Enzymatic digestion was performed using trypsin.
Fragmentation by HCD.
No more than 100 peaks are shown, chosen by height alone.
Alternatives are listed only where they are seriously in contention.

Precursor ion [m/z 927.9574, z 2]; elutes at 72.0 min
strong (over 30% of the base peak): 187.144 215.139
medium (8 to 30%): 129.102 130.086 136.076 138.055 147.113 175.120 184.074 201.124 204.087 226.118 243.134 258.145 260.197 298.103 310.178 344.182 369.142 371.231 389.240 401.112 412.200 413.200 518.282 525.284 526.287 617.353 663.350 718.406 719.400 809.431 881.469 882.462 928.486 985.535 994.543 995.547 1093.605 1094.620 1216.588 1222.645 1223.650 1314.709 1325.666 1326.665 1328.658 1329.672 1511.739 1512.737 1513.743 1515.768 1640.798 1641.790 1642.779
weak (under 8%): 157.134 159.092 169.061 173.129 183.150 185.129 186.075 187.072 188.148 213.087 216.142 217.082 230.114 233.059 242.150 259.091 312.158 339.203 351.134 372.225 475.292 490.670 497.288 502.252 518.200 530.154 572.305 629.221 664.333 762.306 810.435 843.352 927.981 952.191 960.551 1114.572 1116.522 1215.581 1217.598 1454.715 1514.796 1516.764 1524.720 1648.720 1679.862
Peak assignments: y1-H2O = 129.102, y1-NH3 = 130.086, immonium Y = 136.076, y1 = 147.113, internal EG-H2O = 169.061, internal TV-CO = 173.129, internal EG = 187.072, a2 = 187.144, a2 isotope = 188.148, internal TV = 201.124, b2 = 215.139, b2 isotope = 216.142, internal EC = 233.059, internal LE = 243.134, internal EE = 259.091, y2 = 260.197, b3 = 344.182, y3-H2O = 371.231, y3 = 389.240, y4 = 518.282, y5 = 617.353, y11^2+ = 663.350, y6 = 718.406, b7 = 762.306, b8-H2O = 843.352, y7 = 881.469, y8 = 994.543, y8 isotope = 995.547, y9 = 1093.605, y10 = 1222.645, y10 isotope = 1223.650, y11 = 1325.666, y11 isotope = 1326.665, y12 = 1454.715, y13 = 1511.739, y13 isotope = 1512.737, y13 2nd isotope = 1513.743, y14 = 1640.798, y14 isotope = 1641.790
First choice: TLEGECEVLYTVEEIK [0.99]
Modifications: none | Formula: C81H131N17O30S | Intensity explained: 52%